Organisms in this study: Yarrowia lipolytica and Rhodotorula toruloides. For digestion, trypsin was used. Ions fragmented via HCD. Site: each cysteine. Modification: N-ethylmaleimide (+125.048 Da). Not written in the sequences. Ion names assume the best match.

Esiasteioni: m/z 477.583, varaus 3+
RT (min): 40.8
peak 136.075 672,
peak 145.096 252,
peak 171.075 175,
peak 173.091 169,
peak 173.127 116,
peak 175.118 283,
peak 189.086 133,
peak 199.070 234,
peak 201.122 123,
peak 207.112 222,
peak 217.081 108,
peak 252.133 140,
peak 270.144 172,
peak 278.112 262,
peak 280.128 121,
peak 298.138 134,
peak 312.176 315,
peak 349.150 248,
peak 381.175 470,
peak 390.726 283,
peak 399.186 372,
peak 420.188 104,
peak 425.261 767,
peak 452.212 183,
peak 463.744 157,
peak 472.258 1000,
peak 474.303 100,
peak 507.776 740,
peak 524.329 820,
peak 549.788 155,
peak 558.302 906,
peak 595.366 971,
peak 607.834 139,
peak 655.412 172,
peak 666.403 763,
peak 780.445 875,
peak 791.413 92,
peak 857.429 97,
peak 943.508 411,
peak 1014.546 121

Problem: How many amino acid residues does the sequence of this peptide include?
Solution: 13 amino acid residues.

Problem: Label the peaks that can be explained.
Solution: y1 (175.118), y2 (312.176), y3 (425.261), y4 (524.329), y5 (595.366), y6 (666.403), y7 (780.445), y7(2+) (390.726), y8 (943.508), y8(2+) (472.258), y9 (1014.546), y9(2+) (507.776), y10(2+) (558.302), y11(2+) (607.834), b2 (217.081), y8-NH3(2+) (463.744), y10-NH3(2+) (549.788), b2-H2O (199.070), b3-H2O (298.138), b4-H2O (399.186), a2 (189.086), int(TA-CO) (145.096), int(TA) (173.091), int(VT-CO) (173.127), int(VT) (201.122), int(YN) (278.112), int(AYN) (349.150), int(AYNA) (420.188), imm. Y (136.075)

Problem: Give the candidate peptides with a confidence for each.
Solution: ESVTAYNAAVLHR
P(correct): 0.99

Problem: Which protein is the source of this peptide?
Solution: RHTO0S07e07118g1_1 (RHTO0S_07e07118g, A0A061B0Q0, Rhodotorula toruloides), residues 146 to 158; the same sequence is also encoded elsewhere (other genes: 1).